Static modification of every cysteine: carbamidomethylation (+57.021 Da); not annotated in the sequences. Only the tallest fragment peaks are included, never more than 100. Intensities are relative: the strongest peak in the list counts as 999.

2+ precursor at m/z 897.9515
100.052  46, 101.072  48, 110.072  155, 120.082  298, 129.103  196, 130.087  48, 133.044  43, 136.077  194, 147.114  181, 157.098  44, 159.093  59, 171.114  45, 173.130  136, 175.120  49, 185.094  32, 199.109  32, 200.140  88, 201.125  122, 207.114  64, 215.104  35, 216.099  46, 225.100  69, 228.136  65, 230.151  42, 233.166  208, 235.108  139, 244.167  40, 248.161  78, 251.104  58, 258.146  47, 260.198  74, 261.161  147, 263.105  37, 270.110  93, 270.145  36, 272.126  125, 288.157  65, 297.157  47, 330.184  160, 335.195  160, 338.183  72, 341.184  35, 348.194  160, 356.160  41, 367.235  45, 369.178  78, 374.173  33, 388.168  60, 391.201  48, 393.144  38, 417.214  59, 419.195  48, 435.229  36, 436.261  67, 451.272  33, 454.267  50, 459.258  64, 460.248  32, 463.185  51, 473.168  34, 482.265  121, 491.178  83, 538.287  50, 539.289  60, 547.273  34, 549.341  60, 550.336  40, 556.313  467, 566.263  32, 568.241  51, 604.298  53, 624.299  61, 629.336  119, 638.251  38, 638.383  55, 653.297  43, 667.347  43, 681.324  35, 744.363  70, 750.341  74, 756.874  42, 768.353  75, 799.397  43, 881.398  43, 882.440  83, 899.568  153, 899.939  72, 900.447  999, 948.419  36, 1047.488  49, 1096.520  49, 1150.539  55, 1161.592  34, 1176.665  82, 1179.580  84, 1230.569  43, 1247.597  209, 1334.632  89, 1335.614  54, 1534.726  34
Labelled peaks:
ion	m/z
y1 +K	147.114
y2 +T	248.161
y4 +PN	459.258
y5 +P	556.313
y7 +NE	799.397
y10 +TSY	1150.539
y11 +P	1247.597
y11++	624.299
y12 +S	1334.632
b2 +LF	261.161
b3 +S	348.194
y1-H2O	129.103
y1-NH3	130.087
y2-H2O	230.151
y5-NH3	539.289
y6-H2O	667.347
y11-NH3	1230.569
b3-H2O	330.184
a2	233.166
int(SLS-H2O)	270.145
int(SLS)	288.157
int(FSLS)	435.229
immonium F	120.082
immonium Y	136.077
Plausible peptides: {"LFSLSPTSYNEPPNTK": "99%"}
PTMs: none
Calculated mass: 1793.8836 Da
Intensity explained: 34%
Species: Candida albicans

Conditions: Organism: Candida albicans. Sample conditions: material: isolated mitochondria; extract: FASP trypsin digest. Proteolytic enzyme: trypsin. Setup: LTQ Orbitrap Elite, HCD.